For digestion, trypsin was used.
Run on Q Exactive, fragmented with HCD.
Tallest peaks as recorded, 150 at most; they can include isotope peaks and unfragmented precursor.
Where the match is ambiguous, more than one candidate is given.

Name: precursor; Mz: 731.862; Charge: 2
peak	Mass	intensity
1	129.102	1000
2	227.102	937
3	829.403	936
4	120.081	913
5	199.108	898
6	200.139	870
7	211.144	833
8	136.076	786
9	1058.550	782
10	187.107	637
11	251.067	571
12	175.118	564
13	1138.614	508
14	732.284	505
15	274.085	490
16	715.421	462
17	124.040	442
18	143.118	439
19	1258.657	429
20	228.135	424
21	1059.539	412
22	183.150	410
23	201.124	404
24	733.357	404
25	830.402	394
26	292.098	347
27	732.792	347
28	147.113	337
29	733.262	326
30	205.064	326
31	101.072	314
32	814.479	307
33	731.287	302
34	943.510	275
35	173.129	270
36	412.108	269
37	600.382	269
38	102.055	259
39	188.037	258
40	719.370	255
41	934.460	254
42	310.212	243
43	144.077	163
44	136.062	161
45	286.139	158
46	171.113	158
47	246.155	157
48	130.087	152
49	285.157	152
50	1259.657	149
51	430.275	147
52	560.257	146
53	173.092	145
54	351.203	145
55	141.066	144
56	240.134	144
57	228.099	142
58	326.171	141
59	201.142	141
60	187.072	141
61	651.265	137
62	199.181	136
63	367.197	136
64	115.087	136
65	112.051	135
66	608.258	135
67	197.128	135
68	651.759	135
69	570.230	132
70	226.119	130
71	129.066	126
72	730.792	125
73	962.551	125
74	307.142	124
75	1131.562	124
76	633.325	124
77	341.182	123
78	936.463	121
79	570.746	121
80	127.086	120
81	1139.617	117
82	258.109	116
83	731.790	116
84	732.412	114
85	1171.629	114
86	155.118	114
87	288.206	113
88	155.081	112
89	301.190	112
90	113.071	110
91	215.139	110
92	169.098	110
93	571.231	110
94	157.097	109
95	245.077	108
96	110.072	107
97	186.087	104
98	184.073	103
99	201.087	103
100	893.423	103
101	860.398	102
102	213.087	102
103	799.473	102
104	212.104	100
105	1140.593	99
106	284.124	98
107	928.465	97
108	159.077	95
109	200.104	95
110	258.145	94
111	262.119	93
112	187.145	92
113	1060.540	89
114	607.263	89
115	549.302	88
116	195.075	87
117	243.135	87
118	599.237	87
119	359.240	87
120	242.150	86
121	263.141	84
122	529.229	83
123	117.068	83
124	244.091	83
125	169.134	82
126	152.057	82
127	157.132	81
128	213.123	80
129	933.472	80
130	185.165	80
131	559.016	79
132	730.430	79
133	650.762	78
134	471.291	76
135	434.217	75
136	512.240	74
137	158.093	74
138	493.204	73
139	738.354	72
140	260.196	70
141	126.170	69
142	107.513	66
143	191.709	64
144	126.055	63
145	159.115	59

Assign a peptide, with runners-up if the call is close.
- GM(+15.99)SIDEVDAVAALR [secure, 99%]

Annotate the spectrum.
102.055 imm. E, 141.066 b2-CH4SO, 158.093 y1-NH3, 175.118 y1, 205.064 b2, 228.099 b3-CH4SO, 274.085 b3-H2O, 288.206 y2, 292.098 b3, 341.182 b4-CH4SO, 359.240 y3, 430.275 y4, 600.382 y6, 715.421 y7, 814.479 y8, 943.510 y9, 1058.550 y10, 1171.629 y11, 1258.657 y12, 1259.657 y12 iso1